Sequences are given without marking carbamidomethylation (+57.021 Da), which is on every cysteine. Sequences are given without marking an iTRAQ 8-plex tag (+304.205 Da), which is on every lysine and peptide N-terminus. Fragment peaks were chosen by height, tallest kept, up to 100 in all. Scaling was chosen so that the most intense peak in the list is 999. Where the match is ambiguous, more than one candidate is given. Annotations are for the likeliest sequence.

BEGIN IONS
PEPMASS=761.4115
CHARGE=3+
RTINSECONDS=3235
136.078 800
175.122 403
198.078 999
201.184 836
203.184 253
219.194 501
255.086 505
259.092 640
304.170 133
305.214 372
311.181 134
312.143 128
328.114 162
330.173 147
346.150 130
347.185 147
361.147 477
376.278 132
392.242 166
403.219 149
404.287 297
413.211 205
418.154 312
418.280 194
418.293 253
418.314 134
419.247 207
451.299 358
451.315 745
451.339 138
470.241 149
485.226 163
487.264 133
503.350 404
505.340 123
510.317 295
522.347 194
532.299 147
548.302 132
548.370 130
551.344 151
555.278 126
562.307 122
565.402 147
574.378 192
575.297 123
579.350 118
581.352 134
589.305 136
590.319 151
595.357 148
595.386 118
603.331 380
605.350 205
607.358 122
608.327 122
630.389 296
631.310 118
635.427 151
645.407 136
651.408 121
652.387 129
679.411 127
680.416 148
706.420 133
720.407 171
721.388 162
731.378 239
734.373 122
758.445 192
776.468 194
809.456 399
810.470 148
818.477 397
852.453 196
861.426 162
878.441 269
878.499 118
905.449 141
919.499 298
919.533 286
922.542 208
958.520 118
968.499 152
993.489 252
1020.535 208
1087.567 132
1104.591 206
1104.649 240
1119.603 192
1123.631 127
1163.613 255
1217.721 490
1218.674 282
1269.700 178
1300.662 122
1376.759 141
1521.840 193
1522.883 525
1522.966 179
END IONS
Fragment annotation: 451.32 = y1+ +K, 522.35 = y2+ +A, 418.29 = b1+ +L, 581.35 = b2+ +Y, 680.42 = b3+ +V, 809.46 = b4+ +E, 922.54 = b5+ +I, 1269.70 = b8+ +AEF, 1104.59 = b7-H2O+, 136.08 = imm Y
Call: LYVEIAEFYAEQAK
How sure: 90%
Also possible: n/a
Molecular formula: C93[13C]14H164N22[15N]2O30; Calculated mass: 2281.2456 Da; Bond coverage: 8 of 13; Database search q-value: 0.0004; Precursor neutral mass: 2281.213 Da; Stretches of unproven order: A6-F8, Y9-Q12

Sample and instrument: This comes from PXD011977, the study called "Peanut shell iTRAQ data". The material is from Arachis hypogaea. Sample details: run type: fraction series; material: shell; extract: high-pH reversed-phase peptide fraction; itraq channels: mixed treatment conditions. The enzyme used for digestion was trypsin. MS used: TripleTOF 5600.